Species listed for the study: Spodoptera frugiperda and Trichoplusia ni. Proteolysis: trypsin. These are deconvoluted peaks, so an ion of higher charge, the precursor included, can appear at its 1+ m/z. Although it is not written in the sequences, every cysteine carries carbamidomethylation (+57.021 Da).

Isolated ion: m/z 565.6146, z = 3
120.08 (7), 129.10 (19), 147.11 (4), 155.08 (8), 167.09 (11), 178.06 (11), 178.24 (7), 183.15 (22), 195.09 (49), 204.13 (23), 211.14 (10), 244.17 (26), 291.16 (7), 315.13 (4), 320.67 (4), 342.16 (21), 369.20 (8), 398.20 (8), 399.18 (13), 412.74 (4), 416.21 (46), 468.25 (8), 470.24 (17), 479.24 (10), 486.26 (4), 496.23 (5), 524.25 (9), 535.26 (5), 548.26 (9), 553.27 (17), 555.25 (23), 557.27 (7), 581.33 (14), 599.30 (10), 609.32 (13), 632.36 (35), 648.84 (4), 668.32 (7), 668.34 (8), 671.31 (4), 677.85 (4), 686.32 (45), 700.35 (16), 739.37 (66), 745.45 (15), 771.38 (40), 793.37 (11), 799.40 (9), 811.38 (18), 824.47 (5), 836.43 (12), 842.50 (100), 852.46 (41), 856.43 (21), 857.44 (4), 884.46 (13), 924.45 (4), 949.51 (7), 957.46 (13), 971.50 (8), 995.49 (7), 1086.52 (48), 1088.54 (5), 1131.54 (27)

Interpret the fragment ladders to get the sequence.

The precursor appears at m/z 565.6146 with charge 3+; its neutral mass is 1693.822 Da.

The y series is read from the C-terminus and starts from water plus a proton (19.018):
y1 147.11: +128.09 = K
y2 204.13: +57.02 = G
y4 416.21: +212.08 = maybe D + P; order not shown
y5 553.27: +137.06 = H
y6 700.35: +147.08 = F
y7 771.38: +71.03 = A
y8 884.46: +113.08 = L/I
y9 971.50: +87.04 = S
y10 1086.52: +115.02 = tentatively D
Delta (MH+ - last y): 608.31 = a stretch of undetermined residues

Beginning at a proton (1.007), read the b ions from the N-terminus:
b2 195.09: +194.08 = maybe G + H; order not shown
b3 342.16: +147.07 = F
b4 399.18: +57.02 = G
b5 496.23: +97.05 = P
b6 609.32: +113.09 = L/I
b8 811.38: +202.06 = maybe A + M, or D + S; order not shown
b9 924.45: +113.07 = L/I
b10 995.49: +71.04 = A

Result: [gap 194.08]FGPL[gap 115.02]SLAFH[gap 212.08]GK, incomplete where a mass is shown. L stands for leucine or isoleucine, which have the same mass.

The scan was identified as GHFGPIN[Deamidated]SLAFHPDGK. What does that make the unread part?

194.08: GH, 194.080 by calculation
115.02: N[Deamidated], 115.027 by calculation
212.08: PD, 212.080 by calculation
The whole peptide comes to 1693.821 Da, against 1693.822 measured.

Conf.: 99%
Identified fragments: 195.09 -> b2, 1086.52 -> y10, 416.21 -> y4, 771.38 -> y7, 204.13 -> y2, 342.16 -> b3, 129.10 -> y1-H2O, 811.38 -> b8, 553.27 -> y5, 700.35 -> y6, 609.32 -> b6, 884.46 -> y8, 399.18 -> b4, 167.09 -> a2, 793.37 -> b8-H2O, 971.50 -> y9, 668.34 -> y13-H2O²⁺, 398.20 -> y4-H2O, 120.08 -> F immonium, 995.49 -> b10, 496.23 -> b5, 535.26 -> y5-H2O, 147.11 -> y1, 486.26 -> y9²⁺, 648.84 -> y12²⁺, 924.45 -> b9